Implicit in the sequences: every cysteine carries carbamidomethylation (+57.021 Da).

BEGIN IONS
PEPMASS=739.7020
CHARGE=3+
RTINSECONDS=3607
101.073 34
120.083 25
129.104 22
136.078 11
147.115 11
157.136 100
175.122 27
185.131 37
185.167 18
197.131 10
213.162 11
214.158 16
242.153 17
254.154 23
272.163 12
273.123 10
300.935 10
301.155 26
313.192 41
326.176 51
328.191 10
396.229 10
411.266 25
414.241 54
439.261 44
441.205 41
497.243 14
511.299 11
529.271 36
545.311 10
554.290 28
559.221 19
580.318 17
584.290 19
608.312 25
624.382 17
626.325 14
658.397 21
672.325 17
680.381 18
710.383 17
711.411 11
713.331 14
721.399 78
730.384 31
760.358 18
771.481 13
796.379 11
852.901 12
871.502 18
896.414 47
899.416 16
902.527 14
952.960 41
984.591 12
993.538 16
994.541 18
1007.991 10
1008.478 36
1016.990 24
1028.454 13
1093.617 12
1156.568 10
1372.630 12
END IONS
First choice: AIQLSNAFTDKEWEFFDR
Assignment confidence: near certain, 99%
Elemental formula: C102H145N25O31
Calculated mass: 2216.0538 Da
Backbone bonds with an ion: 12 of 17
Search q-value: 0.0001
Observed mass: 2216.084 Da
Order not shown by the fragments: A1-I2, N6-A7, T9-D10, F15-D17
Peak labels:
- a2+, 157.136
- y14++, 896.414
- y15++, 952.960
- b3+, 313.192
- y6-H2O++, 441.205
- b2+, 185.131
- y16-NH3++, 1008.478
- imm Q, 101.073
- y1+, 175.122
- imm F, 120.083
- y16++, 1016.990
- y4+, 584.290
- b7-H2O+, 680.381
- y11++, 760.358
- y6+, 899.416
- y5+, 713.331
- y7+, 1028.454
- y13++, 852.901
- y10+, 1372.630
- y2-NH3+, 273.123
- y16-H2O++, 1007.991
- y8+, 1156.568
Further peaks fit a co-eluting peptide: QGENFMILLEQR [z=2] - y4+ 545.311, y5+ 658.397, y6+ 771.481, y7+ 902.527

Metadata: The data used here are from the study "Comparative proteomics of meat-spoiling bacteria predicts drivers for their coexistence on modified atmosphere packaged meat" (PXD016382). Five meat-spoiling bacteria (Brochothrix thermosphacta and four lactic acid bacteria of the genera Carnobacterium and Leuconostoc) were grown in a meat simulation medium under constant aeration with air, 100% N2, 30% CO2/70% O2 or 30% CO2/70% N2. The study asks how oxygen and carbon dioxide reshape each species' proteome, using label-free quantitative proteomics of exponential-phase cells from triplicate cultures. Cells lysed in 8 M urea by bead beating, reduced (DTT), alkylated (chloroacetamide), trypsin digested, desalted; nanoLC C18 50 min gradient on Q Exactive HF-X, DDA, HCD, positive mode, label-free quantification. Recorded for this sample: material: bacterial cells; medium: meat simulation medium; time: exponential growth phase. The enzyme used for digestion was trypsin. The mass spectrometer used was Q Exactive HF-X, with HCD as the fragmentation method.